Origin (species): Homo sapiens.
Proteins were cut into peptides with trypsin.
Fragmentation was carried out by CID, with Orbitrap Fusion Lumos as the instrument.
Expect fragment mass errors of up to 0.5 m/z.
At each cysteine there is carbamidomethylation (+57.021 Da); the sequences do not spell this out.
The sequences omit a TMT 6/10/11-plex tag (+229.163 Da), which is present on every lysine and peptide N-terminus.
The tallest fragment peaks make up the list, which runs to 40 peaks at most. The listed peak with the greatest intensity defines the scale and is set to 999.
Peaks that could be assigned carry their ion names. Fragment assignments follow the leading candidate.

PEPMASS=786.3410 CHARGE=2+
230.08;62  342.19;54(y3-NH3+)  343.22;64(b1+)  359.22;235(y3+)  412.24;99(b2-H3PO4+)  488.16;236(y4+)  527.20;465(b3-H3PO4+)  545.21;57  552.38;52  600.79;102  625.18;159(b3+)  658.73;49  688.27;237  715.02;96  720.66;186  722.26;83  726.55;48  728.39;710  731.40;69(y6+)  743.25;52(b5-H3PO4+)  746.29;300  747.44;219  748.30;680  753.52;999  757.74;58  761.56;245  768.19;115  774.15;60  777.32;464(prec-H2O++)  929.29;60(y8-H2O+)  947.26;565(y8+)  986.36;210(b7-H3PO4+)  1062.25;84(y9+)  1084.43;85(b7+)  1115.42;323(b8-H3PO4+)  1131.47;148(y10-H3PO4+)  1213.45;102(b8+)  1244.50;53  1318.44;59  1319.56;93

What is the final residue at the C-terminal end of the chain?
Arginine (R)

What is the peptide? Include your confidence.
LS[+79.9663]DSENEEPSR (0.99)